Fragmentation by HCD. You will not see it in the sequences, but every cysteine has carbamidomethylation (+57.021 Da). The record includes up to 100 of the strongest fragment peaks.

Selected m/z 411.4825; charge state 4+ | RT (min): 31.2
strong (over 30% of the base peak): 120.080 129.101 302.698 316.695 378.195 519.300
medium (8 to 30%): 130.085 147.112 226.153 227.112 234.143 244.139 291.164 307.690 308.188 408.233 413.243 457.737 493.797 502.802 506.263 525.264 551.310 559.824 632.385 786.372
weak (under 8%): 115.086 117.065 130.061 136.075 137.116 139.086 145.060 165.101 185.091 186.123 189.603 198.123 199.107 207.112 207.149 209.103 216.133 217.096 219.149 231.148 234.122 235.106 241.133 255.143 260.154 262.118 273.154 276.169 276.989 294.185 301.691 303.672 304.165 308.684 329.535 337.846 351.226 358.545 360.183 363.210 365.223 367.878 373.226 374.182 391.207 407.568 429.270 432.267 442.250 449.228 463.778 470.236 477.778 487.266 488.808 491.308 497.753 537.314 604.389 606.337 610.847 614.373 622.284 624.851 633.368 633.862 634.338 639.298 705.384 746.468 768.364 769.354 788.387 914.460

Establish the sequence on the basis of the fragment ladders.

Precursor at m/z 411.4825 and 4+, hence neutral mass 1641.901 Da.

y ladder as read from the C-terminus, with water plus a proton (19.018) as the base:
y1 147.112: +128.094 = K
y2 234.143: +87.031 = S
y3 291.164: +57.021 = G
y4 378.195: +87.031 = S
y5 525.264: +147.069 = F
y7 786.372: +261.108 = tentatively F + N, order unknown
y8 914.460: +128.088 = K
The whole peptide (MH+) lies 728.45 above the last y ion, matching residues not identified by this step

The b series is read from the N-terminus and starts from a proton (1.007):
b2 244.139: +243.132 = tentatively D + K, or R + S, order unknown
b3 391.207: +147.068 = F
b4 519.300: +128.093 = K
b5 632.385: +113.085 = L/I

From b 632.385, y 914.460 and the neutral mass: 97.07 = P

Together the steps give [243.132]FKLPK[261.108]FSGSK, with each open stretch written as its mass. L is written for L/I.

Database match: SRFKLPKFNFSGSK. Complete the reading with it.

SR weighs 243.133, for the gap of 243.132.
FN weighs 261.111, for the gap of 261.108.
The whole peptide comes to 1641.899 Da, against 1641.901 measured.

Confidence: very high
Peak assignments:
117.065,int SG-CO
120.080,Imm-F
129.101,y1-H2O
130.085,y1-NH3
145.060,int SG
147.112,y1
189.603,y4++
207.112,int FS-CO
216.133,y2-H2O
217.096,int FS-H2O
226.153,int PK
227.112,b2-NH3
234.122,int FN-CO
234.143,y2
235.106,int FS
244.139,b2
260.154,b4++
262.118,int FN
273.154,y3-H2O
276.169,int FK
291.164,y3
307.690,b5-H2O++
316.695,b5++
337.846,y9+++
360.183,y4-H2O
363.210,a3
365.223,b6++
374.182,b3-NH3
378.195,y4
391.207,b3
429.270,b7++
432.267,int RFK
449.228,y8-NH3++
457.737,y8++
487.266,int PKFN
491.308,a4
493.797,b8-H2O++
497.753,y9-NH3++
502.802,b8++
506.263,y9++
519.300,b4
525.264,y5
551.310,b9-NH3++
559.824,b9++
604.389,a5
614.373,b5-H2O
622.284,y6-NH3
632.385,b5
705.384,b12++
768.364,y7-H2O
769.354,y7-NH3
786.372,y7
914.460,y8